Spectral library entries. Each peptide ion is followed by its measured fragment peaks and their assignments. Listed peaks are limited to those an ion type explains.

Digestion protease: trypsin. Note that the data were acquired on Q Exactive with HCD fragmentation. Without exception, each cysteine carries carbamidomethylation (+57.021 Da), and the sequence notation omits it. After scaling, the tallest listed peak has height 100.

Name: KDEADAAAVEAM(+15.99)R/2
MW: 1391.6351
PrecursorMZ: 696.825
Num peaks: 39
101.108 4 a1
175.119 6 y1
226.119 8 b2-H2O
227.103 5 b2-NH3
244.129 12 b2
316.114 2 DEA internal
329.193 4 y3-CH4SO
355.162 4 b3-H2O
373.170 6 b3
393.192 6 y3
426.197 2 b4-H2O
444.208 8 b4
458.236 2 y4-CH4SO
522.231 8 y4
541.222 1 b5-H2O
557.304 3 y5-CH4SO
559.235 14 b5
621.299 8 y5
630.274 8 b6
664.825 100 precursor-CH4SO 2+
687.819 10 precursor-H2O 2+
688.311 8 precursor-NH3 2+
692.339 16 y6
699.378 8 y7-CH4SO
701.303 7 b7
763.376 15 y7
770.412 14 y8-CH4SO
772.344 4 b8
834.410 17 y8
871.409 5 b9
885.439 11 y9-CH4SO
949.440 12 y9
956.476 8 y10-CH4SO
1000.458 3 b10
1020.473 9 y10
1085.522 7 y11-CH4SO
1149.516 9 y11
1200.543 14 y12-CH4SO
1264.552 14 y12
Assignment confidence: 0.99

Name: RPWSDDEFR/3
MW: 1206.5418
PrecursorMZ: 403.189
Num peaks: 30
84.045 15 imm. E-H2O
88.040 11 imm. D
102.055 15 imm. E
112.087 7 imm. R-NH3
120.081 19 imm. F
157.108 6 y1-H2O
158.093 7 y1-NH3
159.091 28 imm. W
175.119 34 y1
203.066 7 SD internal
211.619 21 b3-H2O 2+
217.082 5 DE-CO internal
237.135 4 b2-NH3
245.076 5 DE internal
254.161 76 b2
305.162 6 y2-NH3
322.187 100 y2
412.244 4 a3
422.229 7 b3-H2O
440.239 18 b3
499.280 4 a4
509.261 8 b4-H2O
527.271 10 b4
548.243 11 y4-H2O
566.256 17 y4
624.283 2 b5-H2O
642.299 26 b5
663.276 2 y5-H2O
681.285 18 y5
768.314 12 y6
Assignment confidence: 0.95
Close rivals: RPWSDEDFR, 0.05

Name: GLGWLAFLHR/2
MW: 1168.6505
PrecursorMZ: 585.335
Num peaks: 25
86.097 100 imm. L/I
110.072 12 imm. H
120.081 41 imm. F
143.118 28 a2
157.133 6 LA-CO internal
158.093 5 y1-NH3
159.091 31 imm. W
171.113 14 b2
175.119 37 y1
185.129 4 LA internal
216.114 13 GW-CO internal
228.134 8 b3
244.109 15 GW internal
312.175 10 y2
357.189 4 LGW internal
378.729 4 y6 2+
386.219 11 a4
414.211 7 b4
425.261 10 y3
500.280 5 y8 2+
572.332 18 y4
643.367 47 y5
756.452 44 y6
942.521 5 y7
999.550 14 y8
Assignment confidence: 0.99

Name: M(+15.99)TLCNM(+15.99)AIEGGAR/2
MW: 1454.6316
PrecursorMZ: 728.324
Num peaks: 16
158.092 27 y1-NH3
175.119 91 y1
186.087 34 GGA internal
221.098 27 a2
246.156 27 y2
249.090 100 b2
360.198 72 y4
362.174 40 b3
371.192 85 AIEG internal
489.242 79 y5
602.322 36 y6
673.362 62 y7
820.389 27 y8
934.436 50 y9
1030.474 51 y10-CH4SO
1094.469 75 y10
Assignment confidence: 0.99

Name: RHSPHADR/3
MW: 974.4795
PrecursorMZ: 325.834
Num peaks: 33
70.066 100 imm. P
110.072 66 imm. H
112.087 19 imm. R-NH3
147.587 13 b2 2+
157.109 6 y1-H2O
158.092 7 y1-NH3
175.119 65 y1
182.098 8 b3-H2O 2+
191.103 19 b3 2+
207.124 18 PH-CO internal
209.103 6 HA internal
225.097 5 HS internal
235.119 16 PH internal
239.630 4 b4 2+
249.624 35 y4 2+
266.172 4 a2
273.118 4 y2-NH3
277.141 4 b2-NH3
290.146 10 y2
298.151 23 y5 2+
308.159 14 b5 2+
319.830 20 precursor-H2O 3+
353.205 7 a3
361.183 84 y3
363.189 18 b3-H2O
364.170 5 b3-NH3
381.199 37 b3
401.190 9 b7 2+
410.198 9 y7 2+
478.254 5 b4
498.242 40 y4
595.294 17 y5
682.320 5 y6
Assignment confidence: 0.99